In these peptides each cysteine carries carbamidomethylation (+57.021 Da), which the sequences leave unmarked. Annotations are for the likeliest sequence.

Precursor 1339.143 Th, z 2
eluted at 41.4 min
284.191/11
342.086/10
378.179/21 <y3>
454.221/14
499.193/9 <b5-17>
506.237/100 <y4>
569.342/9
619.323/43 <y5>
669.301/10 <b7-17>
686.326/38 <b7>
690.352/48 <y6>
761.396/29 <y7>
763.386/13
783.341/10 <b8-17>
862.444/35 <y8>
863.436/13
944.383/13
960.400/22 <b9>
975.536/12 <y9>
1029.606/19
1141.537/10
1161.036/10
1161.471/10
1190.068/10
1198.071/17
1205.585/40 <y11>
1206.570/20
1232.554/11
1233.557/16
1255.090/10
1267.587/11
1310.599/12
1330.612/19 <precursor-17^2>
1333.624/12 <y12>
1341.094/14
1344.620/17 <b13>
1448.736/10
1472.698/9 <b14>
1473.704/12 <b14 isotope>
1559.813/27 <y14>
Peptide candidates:
1) AVNACGINCSALLQDDITAAIQCAK, 0.99
Mods: only the fixed ones
Chemical formula: C109H185N33O39S3
Calculated monoisotopic mass: 2676.2670 Da
Bonds covered: 12 of 24
From protein: Lysozyme C-2 (Lyz2, P08905)
Protein positions: 91-115
Order not fixed by the main ion series: A1-I7, N8-C9, S10-A11, C23-K25

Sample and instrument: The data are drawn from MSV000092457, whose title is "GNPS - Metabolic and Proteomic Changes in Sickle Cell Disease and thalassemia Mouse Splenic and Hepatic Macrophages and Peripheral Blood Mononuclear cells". The sample was obtained from Mus musculus. Sample conditions: material: spleen macrophages; health: beta-thalassemia; genotype: Hbbth3/+ (heterozygous beta1/beta2 globin deletion). The digestion used trypsin. The experiment used timsTOF Pro 2 as its mass spectrometer.